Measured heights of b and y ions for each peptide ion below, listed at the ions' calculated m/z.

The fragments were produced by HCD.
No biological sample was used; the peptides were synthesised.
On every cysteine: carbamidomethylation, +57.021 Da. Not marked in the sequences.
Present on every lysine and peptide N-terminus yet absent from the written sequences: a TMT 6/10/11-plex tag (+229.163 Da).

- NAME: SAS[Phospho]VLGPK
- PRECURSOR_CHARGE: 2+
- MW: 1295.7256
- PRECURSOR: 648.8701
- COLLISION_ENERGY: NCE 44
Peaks
{317.202, 62} <b1>,{376.276, 97} <y1>,{388.239, 34} <b2>,{473.328, 86} <y2>,{530.350, 100} <y3>,{643.434, 41} <y4>,
{742.502, 9} <y5>
END

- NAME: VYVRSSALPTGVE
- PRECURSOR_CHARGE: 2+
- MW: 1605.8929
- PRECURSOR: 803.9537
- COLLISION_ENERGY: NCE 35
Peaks
{148.060, 17} <y1>,{247.129, 9} <y2>,{304.150, 2} <y3>,{329.239, 26} <b1>,{405.198, 5} <y4>,{461.271, 6} <b6++>,
{492.302, 9} <b2>,{496.790, 15} <b7++>,{502.251, 51} <y5>,{553.332, 43} <b8++>,{591.370, 6} <b3>,{601.858, 22} <b9++>,
{615.335, 5} <y6>,{652.382, 27} <b10++>,{680.893, 100} <b11++>,{730.427, 50} <b12++>,{747.471, 3} <b4>,{921.536, 3} <b6>,
{992.573, 15} <b7>,{1016.537, 3} <y10>,{1105.657, 35} <b8>,{1115.605, 4} <y11>,{1278.669, 16} <y12>,{1303.757, 3} <b10>,
{1360.779, 6} <b11>
END

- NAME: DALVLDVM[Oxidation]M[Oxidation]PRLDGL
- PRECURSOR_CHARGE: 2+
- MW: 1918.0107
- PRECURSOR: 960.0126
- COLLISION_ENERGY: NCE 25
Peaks
{345.197, 23} <b1>,{416.234, 11} <b2>,{529.318, 25} <b3>,{628.387, 32} <b4>,{670.388, 12} <y6>,{741.471, 20} <b5>,
{752.399, 4} <y13++>,{808.441, 3} <b12++>,{817.424, 7} <y7>,{856.498, 57} <b6>,{865.955, 100} <b13++>,{955.566, 10} <b7>,
{964.459, 5} <y8>,{1063.527, 29} <y9>,{1102.602, 3} <b8>,{1178.554, 9} <y10>,{1249.637, 5} <b9>,{1291.638, 14} <y11>,
{1390.707, 5} <y12>,{1574.828, 5} <y14>
END

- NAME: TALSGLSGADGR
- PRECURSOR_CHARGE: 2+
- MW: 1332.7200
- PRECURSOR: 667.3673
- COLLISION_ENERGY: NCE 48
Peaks
{175.119, 21} <y1>,{232.140, 100} <y2>,{331.218, 26} <b1>,{347.167, 3} <y3>,{402.255, 26} <b2>,{475.226, 2} <y5>,
{515.339, 10} <b3>,{562.258, 2} <y6>,{602.371, 7} <b4>,{659.393, 12} <b5>,{732.363, 1} <y8>,{772.477, 2} <b6>,
{819.396, 2} <y9>
END

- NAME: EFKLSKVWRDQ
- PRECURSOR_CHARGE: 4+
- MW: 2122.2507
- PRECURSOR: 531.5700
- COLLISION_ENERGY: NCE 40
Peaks
{147.076, 12} <y1>,{262.103, 4} <y2>,{359.213, 18} <b1>,{418.204, 3} <y3>,{432.273, 14} <b3++>,{474.309, 34} <b6+++>,
{488.815, 11} <b4++>,{506.281, 4} <b2>,{507.332, 43} <b7+++>,{530.809, 4} <y6++>,{532.331, 100} <b5++>,{540.000, 4} <y9+++>,
{569.358, 36} <b8+++>,{574.325, 6} <y7++>,{589.022, 16} <y10+++>,{604.284, 7} <y4>,{630.867, 7} <y8++>,{703.352, 5} <y5>
END

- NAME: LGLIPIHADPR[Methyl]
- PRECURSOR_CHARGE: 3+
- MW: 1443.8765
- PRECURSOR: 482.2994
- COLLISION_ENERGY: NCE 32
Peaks
{189.135, 7} <y1>,{286.187, 100} <y2>,{305.159, 45} <y5++>,{343.254, 3} <b1>,{361.701, 2} <y6++>,{400.276, 9} <b2>,
{401.214, 5} <y3>,{410.227, 13} <y7++>,{472.251, 23} <y4>,{487.323, 6} <b7++>,{513.360, 60} <b3>,{522.842, 1} <b8++>,
{580.355, 15} <b9++>,{609.310, 33} <y5>,{626.444, 74} <b4>,{722.394, 6} <y6>,{819.447, 11} <y7>,{836.581, 16} <b6>
END

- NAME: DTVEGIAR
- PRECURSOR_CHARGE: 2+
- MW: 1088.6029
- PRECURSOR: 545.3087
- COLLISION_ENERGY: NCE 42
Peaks
{175.119, 77} <y1>,{246.156, 8} <y2>,{345.197, 25} <b1>,{359.240, 2} <y3>,{416.262, 35} <y4>,{446.245, 19} <b2>,
{545.304, 100} <y5>,{644.373, 4} <y6>,{674.356, 14} <b4>,{731.377, 42} <b5>,{745.420, 19} <y7>,{844.461, 8} <b6>,
{915.498, 4} <b7>
END

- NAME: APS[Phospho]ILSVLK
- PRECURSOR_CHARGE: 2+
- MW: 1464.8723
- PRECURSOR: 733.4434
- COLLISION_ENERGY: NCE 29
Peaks
{301.207, 100} <b1>,{376.276, 22} <y1>,{398.260, 2} <b2>,{489.360, 17} <y2>,{565.258, 6} <b3>,{583.343, 7} <y8++>,
{588.428, 8} <y3>,{675.460, 58} <y4>,{678.343, 5} <b4>,{788.544, 22} <y5>,{791.427, 9} <b5>,{878.459, 1} <b6>,
{901.628, 18} <y6>,{977.527, 1} <b7>,{1090.611, 3} <b8>,{1165.679, 17} <y8>
END

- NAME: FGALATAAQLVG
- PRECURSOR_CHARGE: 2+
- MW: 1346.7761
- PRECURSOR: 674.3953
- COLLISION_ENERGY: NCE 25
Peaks
{175.108, 16} <y2>,{288.192, 11} <y3>,{416.250, 11} <y4>,{505.297, 5} <b3>,{618.381, 21} <b4>,{689.418, 53} <b5>,
{790.466, 47} <b6>,{843.493, 11} <y9>,{861.503, 63} <b7>,{932.540, 63} <b8>,{1060.599, 100} <b9>,{1173.683, 21} <b10>
END